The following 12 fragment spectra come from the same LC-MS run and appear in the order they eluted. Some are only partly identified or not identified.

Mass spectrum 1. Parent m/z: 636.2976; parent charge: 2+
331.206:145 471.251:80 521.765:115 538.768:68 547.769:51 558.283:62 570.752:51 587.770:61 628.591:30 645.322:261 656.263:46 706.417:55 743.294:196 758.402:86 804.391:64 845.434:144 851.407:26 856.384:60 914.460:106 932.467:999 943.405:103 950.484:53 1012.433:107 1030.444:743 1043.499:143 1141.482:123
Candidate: IQSSLSSAS[Phospho]PSK
ID confidence: 0.75
Other contenders: IQSSLSSASPS[Phospho]K (confidence 0.20)
The doubt is over which residue is modified.
Measured neutral mass: 1270.581 Da
Annotated peaks, assuming the first: y5-H3PO4 = 471.251; y6-H3PO4 = 558.283; y11-H2O++ = 570.752; y7-H3PO4 = 645.322; y6 = 656.263; y7 = 743.294; y8-H3PO4 = 758.402; y9-H3PO4 = 845.434; y8 = 856.384; y10-H3PO4 = 932.467; y9 = 943.405; y10-H2O = 1012.433; y10 = 1030.444; y11-NH3 = 1141.482

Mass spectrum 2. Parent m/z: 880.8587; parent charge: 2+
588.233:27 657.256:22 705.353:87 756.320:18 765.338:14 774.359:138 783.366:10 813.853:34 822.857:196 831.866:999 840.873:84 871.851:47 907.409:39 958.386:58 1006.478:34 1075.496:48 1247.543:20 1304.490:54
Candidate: DSGRGDS[Phospho]VSDSGSDALR
ID confidence: 0.90
Calculated mass: 1759.7010 Da; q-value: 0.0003; Measured neutral mass: 1759.703 Da
Annotated peaks: b6 = 588.233; b7-H3PO4 = 657.256; y7 = 705.353; b8-H3PO4 = 756.320; y16-H3PO4++ = 774.359; precursor-H3PO4++ = 831.866; precursor-H2O++ = 871.851; y9 = 907.409; b10-H3PO4 = 958.386; y10 = 1006.478; y11-H3PO4 = 1075.496; y13-H3PO4 = 1247.543; b14-H3PO4 = 1304.490

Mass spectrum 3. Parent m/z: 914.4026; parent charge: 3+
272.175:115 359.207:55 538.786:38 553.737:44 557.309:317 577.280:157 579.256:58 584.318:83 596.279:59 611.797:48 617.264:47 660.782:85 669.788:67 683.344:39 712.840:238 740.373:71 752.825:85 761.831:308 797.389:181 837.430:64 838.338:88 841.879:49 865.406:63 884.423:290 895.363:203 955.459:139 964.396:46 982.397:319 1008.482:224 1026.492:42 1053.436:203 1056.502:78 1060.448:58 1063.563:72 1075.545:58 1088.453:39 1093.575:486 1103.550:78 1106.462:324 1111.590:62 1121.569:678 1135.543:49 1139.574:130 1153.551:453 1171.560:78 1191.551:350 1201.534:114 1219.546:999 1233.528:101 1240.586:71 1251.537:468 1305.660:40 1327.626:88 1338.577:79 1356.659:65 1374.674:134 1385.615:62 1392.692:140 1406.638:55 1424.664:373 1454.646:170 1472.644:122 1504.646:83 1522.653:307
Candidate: ATASPRPS[Phospho]SGNIPSSPTASGGGS[Phospho]PTSPR
ID confidence: 0.35
Other contenders: ATASPRPSS[Phospho]GNIPSSPTASGGGS[Phospho]PTSPR (confidence 0.35); ATAS[Phospho]PRPSSGNIPSSPTASGGGS[Phospho]PTSPR (confidence 0.20)
The doubt is over which residue is modified.
Measured neutral mass: 2740.186 Da
Annotated peaks, assuming the first: y2 = 272.175; y3 = 359.207; b11++ = 553.737; y5 = 557.309; y13-H3PO4++ = 577.280; b6 = 584.318; y13-H2O++ = 617.264; y14-H2O++ = 660.782; y14++ = 669.788; y7-H3PO4 = 683.344; y16-H3PO4++ = 712.840; y8-H3PO4 = 740.373; y16-H2O++ = 752.825; y16++ = 761.831; y9-H3PO4 = 797.389; b9-H3PO4 = 837.430; y8 = 838.338; y10-H3PO4 = 884.423; y9 = 895.363; y11-H3PO4 = 955.459; y10-H2O = 964.396; y10 = 982.397; b11-H3PO4 = 1008.482; y11 = 1053.436; y12-H3PO4 = 1056.502; b11-H2O = 1088.453; b11 = 1106.462; b12-H3PO4 = 1121.569; y13-H3PO4 = 1153.551; a12 = 1191.551; b12-H2O = 1201.534; b12 = 1219.546; y13-H2O = 1233.528; y14-H3PO4 = 1240.586; y13 = 1251.537; b14-H3PO4 = 1305.660; y15-H3PO4 = 1327.626; y14 = 1338.577; b14-H2O = 1385.615; b15-H3PO4 = 1392.692; y16-H3PO4 = 1424.664; b15-H2O = 1472.644; y16-H2O = 1504.646; y16 = 1522.653

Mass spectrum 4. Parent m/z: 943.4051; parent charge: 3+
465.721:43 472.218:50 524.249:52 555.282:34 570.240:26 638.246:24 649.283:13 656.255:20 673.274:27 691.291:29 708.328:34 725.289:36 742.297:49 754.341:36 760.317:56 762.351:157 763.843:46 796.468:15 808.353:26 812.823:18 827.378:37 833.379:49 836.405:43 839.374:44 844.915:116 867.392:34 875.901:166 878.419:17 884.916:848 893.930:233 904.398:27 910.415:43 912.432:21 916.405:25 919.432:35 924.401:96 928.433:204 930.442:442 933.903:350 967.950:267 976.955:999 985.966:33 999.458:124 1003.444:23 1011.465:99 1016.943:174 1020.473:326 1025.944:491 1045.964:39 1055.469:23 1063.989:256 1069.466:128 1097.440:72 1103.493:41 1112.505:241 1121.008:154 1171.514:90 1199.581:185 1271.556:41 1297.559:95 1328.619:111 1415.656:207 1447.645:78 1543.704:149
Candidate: VDSSTNSSPSPQQSESLS[Phospho]PAHTSDFR
ID confidence: 0.99
Calculated mass: 2827.1934 Da; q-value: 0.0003; Measured neutral mass: 2827.193 Da
Annotated peaks: y8++ = 465.721; y4 = 524.249; y11++ = 649.283; b7-H2O = 673.274; b7 = 691.291; y13-H3PO4++ = 708.328; b8-H2O = 760.317; y6 = 762.351; y14-NH3++ = 812.823; y7 = 833.379; y16-H3PO4++ = 884.916; y8-H2O = 912.432; y17-H3PO4++ = 928.433; y8 = 930.442; y16++ = 933.903; y18-H3PO4++ = 976.955; y9-H3PO4 = 999.458; y18-H2O++ = 1016.943; y19-H3PO4++ = 1020.473; y18++ = 1025.944; y20-H3PO4++ = 1063.989; y19++ = 1069.466; y9 = 1097.440; y21-H3PO4++ = 1121.008; y11-H3PO4 = 1199.581; y11 = 1297.559; y12-H3PO4 = 1328.619; y13-H3PO4 = 1415.656; y14-H3PO4 = 1543.704

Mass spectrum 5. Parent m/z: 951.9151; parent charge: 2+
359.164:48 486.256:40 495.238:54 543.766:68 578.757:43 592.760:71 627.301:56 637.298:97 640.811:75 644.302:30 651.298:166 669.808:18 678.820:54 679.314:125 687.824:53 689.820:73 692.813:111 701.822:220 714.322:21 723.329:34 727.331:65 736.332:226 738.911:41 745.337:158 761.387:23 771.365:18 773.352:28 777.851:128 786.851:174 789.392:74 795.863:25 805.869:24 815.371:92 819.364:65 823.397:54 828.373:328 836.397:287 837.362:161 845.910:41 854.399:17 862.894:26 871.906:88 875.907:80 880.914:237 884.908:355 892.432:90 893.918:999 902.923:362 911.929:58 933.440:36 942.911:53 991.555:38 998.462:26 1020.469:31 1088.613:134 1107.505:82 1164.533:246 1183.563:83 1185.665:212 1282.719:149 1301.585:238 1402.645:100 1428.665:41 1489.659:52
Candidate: DSRPSFVGSSSGHTSTT[Phospho]L
ID confidence: 0.45
Other contenders: DSRPSFVGSSSGHTST[Phospho]TL (confidence 0.40); DSRPSFVGSSSGHTS[Phospho]TTL (confidence 0.10)
The doubt is over which residue is modified.
Measured neutral mass: 1901.816 Da
Annotated peaks, assuming the first: b3 = 359.164; b13++ = 651.298; b14-H2O++ = 692.813; b14++ = 701.822; b15-H2O++ = 736.332; b15++ = 745.337; b7-H2O = 771.365; b16-H2O++ = 786.851; b7 = 789.392; b16++ = 795.863; precursor-H3PO4++ = 902.923; b9 = 933.440; precursor-H2O++ = 942.911; b10 = 1020.469; b11 = 1107.505; b12 = 1164.533; b13 = 1301.585; b14 = 1402.645; b15 = 1489.659

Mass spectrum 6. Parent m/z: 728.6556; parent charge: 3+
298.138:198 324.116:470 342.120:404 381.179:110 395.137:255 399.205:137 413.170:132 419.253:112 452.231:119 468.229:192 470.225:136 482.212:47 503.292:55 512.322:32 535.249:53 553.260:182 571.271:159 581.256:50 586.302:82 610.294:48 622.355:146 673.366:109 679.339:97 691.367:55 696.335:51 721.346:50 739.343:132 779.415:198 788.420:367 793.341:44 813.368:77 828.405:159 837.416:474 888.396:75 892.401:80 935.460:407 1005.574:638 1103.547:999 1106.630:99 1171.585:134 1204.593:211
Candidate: [Acetyl]-S[Phospho]ETAPAETATPAPVEKS[Phospho]PAK
ID confidence: 0.55
Other contenders: [Acetyl]-SET[Phospho]APAETATPAPVEKS[Phospho]PAK (confidence 0.30)
The doubt is over which residue is modified.
Measured neutral mass: 2182.945 Da
Annotated peaks, assuming the first: internal PAE = 298.138; b4-H3PO4 = 413.170; y8++ = 468.229; internal PAETA = 470.225; y10-H3PO4++ = 503.292; y5-H3PO4 = 512.322; internal PAETAT = 571.271; b6-H3PO4 = 581.256; y5 = 610.294; internal PAPVEK = 622.355; y6 = 739.343; y16-H3PO4++ = 788.420; y16-H2O++ = 828.405; y16++ = 837.416; y8 = 935.460; y10-H3PO4 = 1005.574; y10 = 1103.547; y11-H3PO4 = 1106.630; y11 = 1204.593

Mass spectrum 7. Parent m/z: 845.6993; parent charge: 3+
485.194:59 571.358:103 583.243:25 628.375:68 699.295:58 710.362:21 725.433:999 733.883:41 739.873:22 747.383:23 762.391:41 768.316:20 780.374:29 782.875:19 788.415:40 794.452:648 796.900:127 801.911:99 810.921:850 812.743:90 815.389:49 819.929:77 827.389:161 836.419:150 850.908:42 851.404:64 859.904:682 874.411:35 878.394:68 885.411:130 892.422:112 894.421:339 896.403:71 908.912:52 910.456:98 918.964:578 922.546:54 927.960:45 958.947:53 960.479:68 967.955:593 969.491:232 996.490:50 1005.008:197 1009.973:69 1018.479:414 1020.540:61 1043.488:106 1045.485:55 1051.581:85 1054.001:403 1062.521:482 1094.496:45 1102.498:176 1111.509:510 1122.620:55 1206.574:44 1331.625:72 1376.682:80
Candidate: SQDATFS[Phospho]PGSEQAEKS[Phospho]PGPIVSR
ID confidence: 0.99
Calculated mass: 2534.0727 Da; Measured neutral mass: 2534.076 Da
Annotated peaks: b5-H2O = 485.194; y5 = 571.358; y6 = 628.375; y7 = 725.433; y14-H3PO4++ = 733.883; y15-H3PO4++ = 762.391; y14++ = 782.875; y8-H3PO4 = 794.452; y16-H3PO4++ = 810.921; y16-H2O++ = 850.908; y16-NH3++ = 851.404; y16++ = 859.904; y8-H2O = 874.411; y8 = 892.422; y17-H3PO4++ = 894.421; y9-H3PO4 = 922.546; y18-H3PO4++ = 967.955; y19-H3PO4++ = 1018.479; y9 = 1020.540; y10-H3PO4 = 1051.581; y20-H3PO4++ = 1054.001; y21-H3PO4++ = 1111.509; y11-H3PO4 = 1122.620; y12-NH3 = 1331.625

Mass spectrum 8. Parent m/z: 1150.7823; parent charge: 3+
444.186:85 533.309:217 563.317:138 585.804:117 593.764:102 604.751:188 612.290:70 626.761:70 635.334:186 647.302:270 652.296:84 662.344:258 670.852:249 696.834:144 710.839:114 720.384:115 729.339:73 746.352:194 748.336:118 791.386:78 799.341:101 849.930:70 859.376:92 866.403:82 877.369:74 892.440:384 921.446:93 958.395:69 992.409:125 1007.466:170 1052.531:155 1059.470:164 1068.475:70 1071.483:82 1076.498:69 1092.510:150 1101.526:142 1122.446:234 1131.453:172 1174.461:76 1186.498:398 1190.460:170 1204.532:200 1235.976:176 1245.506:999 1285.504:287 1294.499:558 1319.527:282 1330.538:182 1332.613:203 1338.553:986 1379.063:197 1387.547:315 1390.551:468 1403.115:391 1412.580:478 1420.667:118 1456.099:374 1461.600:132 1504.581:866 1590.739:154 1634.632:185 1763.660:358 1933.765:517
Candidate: STGVSFWTQDS[Phospho]DENEQEQQS[Phospho]DTEEGSNKK
ID confidence: 0.90
Other contenders: STGVSFWT[Phospho]QDSDENEQEQQS[Phospho]DTEEGSNKK (confidence 0.10)
The doubt is over which residue is modified.
Calculated mass: 3449.3094 Da; Measured neutral mass: 3449.325 Da
Annotated peaks, assuming the first: y5 = 533.309; y6 = 662.344; y7 = 791.386; b8 = 866.403; y8 = 892.440; y9 = 1007.466; y10-H3PO4 = 1076.498; y19-H3PO4++ = 1122.446; y10 = 1174.461; y11-H3PO4 = 1204.532; y11-NH3 = 1285.504; y22-H3PO4++ = 1294.499; y12-H3PO4 = 1332.613; y23-H3PO4++ = 1387.547; y12-H2O = 1412.580; y25-H3PO4++ = 1504.581; b14 = 1634.632; b15 = 1763.660

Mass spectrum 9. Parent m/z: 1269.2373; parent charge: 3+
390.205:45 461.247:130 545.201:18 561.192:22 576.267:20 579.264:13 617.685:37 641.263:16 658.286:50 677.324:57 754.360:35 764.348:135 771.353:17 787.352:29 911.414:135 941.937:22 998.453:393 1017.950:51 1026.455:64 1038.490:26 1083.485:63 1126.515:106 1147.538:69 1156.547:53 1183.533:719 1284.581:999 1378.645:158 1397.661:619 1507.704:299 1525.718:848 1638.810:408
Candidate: STSTPNVHM[Oxidation]VSTT[Phospho]APMDSNLIQLTGQSFSTDAAGSR
ID confidence: 0.15
Other contenders: STSTPNVHMVSTTAPM[Oxidation]DS[Phospho]NLIQLTGQSFSTDAAGSR (confidence 0.15); STST[Phospho]PNVHM[Oxidation]VSTTAPMDSNLIQLTGQSFSTDAAGSR (confidence 0.15); S[Phospho]TSTPNVHM[Oxidation]VSTTAPMDSNLIQLTGQSFSTDAAGSR (confidence 0.10)
The doubt is over which residue is modified.
Measured neutral mass: 3804.690 Da
Annotated peaks, assuming the first: y4 = 390.205; y5 = 461.247; internal PMDSN = 545.201; y6 = 576.267; b11++ = 579.264; internal PMDSNL = 658.286; y7 = 677.324; y15-H2O++ = 754.360; y8 = 764.348; y9 = 911.414; y10 = 998.453; y11 = 1126.515; y12 = 1183.533; y13 = 1284.581; y14 = 1397.661; y15-H2O = 1507.704; y15 = 1525.718; y16 = 1638.810

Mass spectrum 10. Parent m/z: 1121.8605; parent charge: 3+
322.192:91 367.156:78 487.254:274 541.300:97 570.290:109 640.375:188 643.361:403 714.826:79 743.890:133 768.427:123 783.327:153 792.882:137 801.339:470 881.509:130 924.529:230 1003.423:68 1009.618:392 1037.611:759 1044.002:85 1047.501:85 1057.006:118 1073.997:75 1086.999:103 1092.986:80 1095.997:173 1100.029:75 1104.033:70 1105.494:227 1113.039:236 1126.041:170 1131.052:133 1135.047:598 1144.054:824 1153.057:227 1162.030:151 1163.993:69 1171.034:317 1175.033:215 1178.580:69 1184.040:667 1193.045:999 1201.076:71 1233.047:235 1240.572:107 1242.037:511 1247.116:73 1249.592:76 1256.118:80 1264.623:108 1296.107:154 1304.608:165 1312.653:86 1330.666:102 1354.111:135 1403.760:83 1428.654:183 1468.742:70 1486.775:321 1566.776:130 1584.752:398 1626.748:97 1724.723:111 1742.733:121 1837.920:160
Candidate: RVVLGDGVQLPPGDYSTT[Phospho]PGGTLFSTT[Phospho]PGGTR
ID confidence: 0.20
Other contenders: RVVLGDGVQLPPGDYSTT[Phospho]PGGTLFS[Phospho]TTPGGTR (confidence 0.10); RVVLGDGVQLPPGDYS[Phospho]TTPGGTLFSTT[Phospho]PGGTR (confidence 0.10); RVVLGDGVQLPPGDY[Phospho]STTPGGTLFSTT[Phospho]PGGTR (confidence 0.10)
The doubt is over which residue is modified.
Measured neutral mass: 3362.560 Da
Annotated peaks, assuming the first: y5 = 487.254; y6-H3PO4 = 570.290; b6 = 640.375; y14++ = 714.826; b9 = 924.529; y9 = 1003.423; a10 = 1009.618; b10 = 1037.611; b21++ = 1073.997; y22++ = 1163.993; y14-H3PO4 = 1330.666; y26-NH3++ = 1354.111; b14 = 1403.760; y14 = 1428.654; b18-H3PO4 = 1837.920

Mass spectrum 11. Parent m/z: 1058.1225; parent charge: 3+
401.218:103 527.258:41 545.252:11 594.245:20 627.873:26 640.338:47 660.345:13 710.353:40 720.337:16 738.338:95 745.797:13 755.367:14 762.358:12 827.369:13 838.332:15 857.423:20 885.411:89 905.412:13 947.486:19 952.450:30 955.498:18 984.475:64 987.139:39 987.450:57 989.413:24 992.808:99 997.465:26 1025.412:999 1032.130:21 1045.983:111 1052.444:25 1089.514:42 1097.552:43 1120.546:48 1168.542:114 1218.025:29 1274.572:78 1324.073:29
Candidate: DSLLDGHFVLATLSDTDSHS[Phospho]QDLGS[Phospho]PER
ID confidence: 0.65
Other contenders: DSLLDGHFVLATLSDTDS[Phospho]HSQDLGS[Phospho]PER (confidence 0.10); DSLLDGHFVLATLSDT[Phospho]DSHSQDLGS[Phospho]PER (confidence 0.05)
The doubt is over which residue is modified.
Measured neutral mass: 3171.346 Da
Annotated peaks, assuming the first: y3 = 401.218; y5-H3PO4 = 527.258; y10-H3PO4++ = 594.245; y6-H3PO4 = 640.338; b7-H2O = 720.337; b7 = 738.338; y13-H3PO4++ = 745.797; y7-H3PO4 = 755.367; b8 = 885.411; b9 = 984.475; y18-H3PO4++ = 989.413; precursor-NH3+++ = 1052.444; b10 = 1097.552; b22++ = 1218.025; b23++ = 1274.572

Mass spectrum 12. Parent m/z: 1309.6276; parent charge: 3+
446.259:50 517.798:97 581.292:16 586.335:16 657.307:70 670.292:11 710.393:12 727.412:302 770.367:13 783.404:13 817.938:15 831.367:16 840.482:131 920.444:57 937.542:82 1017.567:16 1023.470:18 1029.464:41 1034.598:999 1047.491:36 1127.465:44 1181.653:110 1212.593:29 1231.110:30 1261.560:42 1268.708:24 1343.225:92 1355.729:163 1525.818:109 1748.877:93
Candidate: FTSSQTQS[Phospho]PTPPKPPS[Phospho]PSFELGLSSFPPLPGAAGNLK
ID confidence: 0.20
Other contenders: FTSSQTQSPT[Phospho]PPKPPS[Phospho]PSFELGLSSFPPLPGAAGNLK (confidence 0.10); FTSSQTQS[Phospho]PT[Phospho]PPKPPSPSFELGLSSFPPLPGAAGNLK (confidence 0.05); FTSS[Phospho]QTQSPTPPKPPS[Phospho]PSFELGLSSFPPLPGAAGNLK (confidence 0.05)
The doubt is over which residue is modified.
Measured neutral mass: 3925.861 Da
Annotated peaks, assuming the first: y11++ = 517.798; y8-NH3 = 710.393; y8 = 727.412; b15++ = 831.367; y9 = 840.482; y10 = 937.542; y11-NH3 = 1017.567; y11 = 1034.598; b10-H3PO4 = 1047.491; y12 = 1181.653; y13 = 1268.708; y14 = 1355.729; y16 = 1525.818

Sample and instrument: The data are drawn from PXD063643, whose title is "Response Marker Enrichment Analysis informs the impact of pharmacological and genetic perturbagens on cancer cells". The biological material was derived from Homo sapiens. Recorded for this sample: strain: P31/FUJ; material: acute myeloid leukaemia cell line cells; health: acute myeloid leukaemia; extract: phosphopeptide enrichment (TiO2). Cleaved with trypsin. The spectra were recorded on Q Exactive.